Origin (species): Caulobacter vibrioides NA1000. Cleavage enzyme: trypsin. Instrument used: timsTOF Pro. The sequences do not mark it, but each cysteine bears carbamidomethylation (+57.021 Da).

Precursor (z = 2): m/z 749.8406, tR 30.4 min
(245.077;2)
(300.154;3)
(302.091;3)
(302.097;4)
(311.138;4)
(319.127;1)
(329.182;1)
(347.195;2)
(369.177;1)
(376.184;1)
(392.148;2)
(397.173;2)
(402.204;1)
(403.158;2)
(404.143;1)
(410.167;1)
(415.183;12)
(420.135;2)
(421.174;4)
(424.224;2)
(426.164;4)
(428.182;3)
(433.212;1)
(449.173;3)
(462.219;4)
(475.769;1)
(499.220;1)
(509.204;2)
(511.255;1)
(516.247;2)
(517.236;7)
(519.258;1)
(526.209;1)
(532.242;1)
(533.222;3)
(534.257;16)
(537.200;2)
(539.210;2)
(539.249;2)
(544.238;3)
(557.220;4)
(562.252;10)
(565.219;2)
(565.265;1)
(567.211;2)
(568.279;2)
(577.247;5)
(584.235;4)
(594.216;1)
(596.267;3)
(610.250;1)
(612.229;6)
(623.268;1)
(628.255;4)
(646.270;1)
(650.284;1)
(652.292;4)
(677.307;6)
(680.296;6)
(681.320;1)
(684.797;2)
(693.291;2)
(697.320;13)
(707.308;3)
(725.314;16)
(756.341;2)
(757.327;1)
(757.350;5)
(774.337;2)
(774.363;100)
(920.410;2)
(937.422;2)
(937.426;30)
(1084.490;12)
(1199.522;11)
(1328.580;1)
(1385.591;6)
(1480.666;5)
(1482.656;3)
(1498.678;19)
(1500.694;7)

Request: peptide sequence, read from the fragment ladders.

Precursor m/z 749.8406 at 2+ works out to 1497.667 Da neutral mass.

Here is the y series, read from the C-terminus and starting from water plus a proton (19.018):
y(n) 347.195: +328.177 = a gap that this step does not resolve
y(n) 462.219: +115.024 = D
y(n) 677.307: +215.088 = possibly N + T, or Q + S (order not shown)
y(n) 774.363: +97.056 = P
y(n) 937.426: +163.063 = Y
y(n) 1084.490: +147.064 = F
y(n) 1199.522: +115.032 = D
y(n) 1328.580: +129.058 = E
y(n) 1385.591: +57.011 = G
From the end of the y ladder to the whole peptide (MH+): 113.08 = L/I

From a start of one proton (1.007), the b ions read from the N-terminal end:
b(n) 300.154: +299.147 = possibly L/I + W (order not shown)
b(n) 415.183: +115.029 = D
b(n) 562.252: +147.069 = F
b(n) 725.314: +163.062 = Y

Reading, N- to C-terminus: LGEDFYP[215.088 Da]D[328.177 Da] (unresolved stretches are given as masses). L is written for L/I.

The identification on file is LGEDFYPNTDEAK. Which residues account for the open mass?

NT accounts for the 215.088 gap (calc. 215.091).
EAK accounts for the 328.177 gap (calc. 328.175).
Total: 1497.662 Da calculated, 1497.667 Da from the precursor.

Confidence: almost certain, 99%
Fragment annotation:
- y3, 347.195
- y4, 462.219
- y6, 677.307
- y7, 774.363
- y8, 937.426
- y9, 1084.490
- y10, 1199.522
- y11, 1328.580
- y12, 1385.591
- y12(2+), 693.291
- b3, 300.154
- b4, 415.183
- b5, 562.252
- b6, 725.314
- y3-H2O, 329.182
- y7-H2O, 756.341
- y7-NH3, 757.327
- y8-NH3, 920.410
- b4-H2O, 397.173
- b5-H2O, 544.238
- b6-H2O, 707.308
- a5, 534.257
- a6, 697.320
- precursor, 1498.678
- ED internal, 245.077
- GED internal, 302.097
- FY internal, 311.138
- EDF internal, 392.148
- DFY internal, 426.164
- PNTDE internal, 557.220
- PNTDEA internal, 628.255